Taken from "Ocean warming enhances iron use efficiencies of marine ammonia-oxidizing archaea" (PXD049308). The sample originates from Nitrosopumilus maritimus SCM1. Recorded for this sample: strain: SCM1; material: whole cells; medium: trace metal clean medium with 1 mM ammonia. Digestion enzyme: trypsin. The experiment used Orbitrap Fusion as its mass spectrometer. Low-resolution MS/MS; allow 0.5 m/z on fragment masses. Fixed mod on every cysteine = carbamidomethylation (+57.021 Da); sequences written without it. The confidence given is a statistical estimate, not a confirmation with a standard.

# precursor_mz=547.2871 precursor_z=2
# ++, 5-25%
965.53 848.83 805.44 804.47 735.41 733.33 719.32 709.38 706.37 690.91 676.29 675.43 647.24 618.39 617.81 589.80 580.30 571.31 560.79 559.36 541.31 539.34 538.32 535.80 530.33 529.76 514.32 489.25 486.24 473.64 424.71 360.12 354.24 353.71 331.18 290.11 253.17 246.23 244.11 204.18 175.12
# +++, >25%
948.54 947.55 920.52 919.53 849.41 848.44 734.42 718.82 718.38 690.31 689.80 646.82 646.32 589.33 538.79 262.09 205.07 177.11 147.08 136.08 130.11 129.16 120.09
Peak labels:
  848.44 b7
  129.16 y1-H2O
  147.08 y1
  734.42 b6
  947.55 b8
  262.09 y4^2
  948.54 b8 13C
  136.08 imm(Y)
  538.32 p-H2O^2
  735.41 b6 13C
  246.23 y2
  709.38 y6
  580.30 y5
  253.17 b2-NH3
  571.31 b5
  360.12 y3
  514.32 b4
Sequences that fit:
1. LRDEGYNVK | 0.99
Mods: none | Cleavages seen: 6 of 8 | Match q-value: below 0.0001 | Source protein: Lipolytic protein G-D-S-L family (Nmar_0126, A9A1Q5) | Position in protein: 136-144 | Species: Nitrosopumilus maritimus | Observed mass: 1092.560 Da | Stretches of unproven order: L1-D3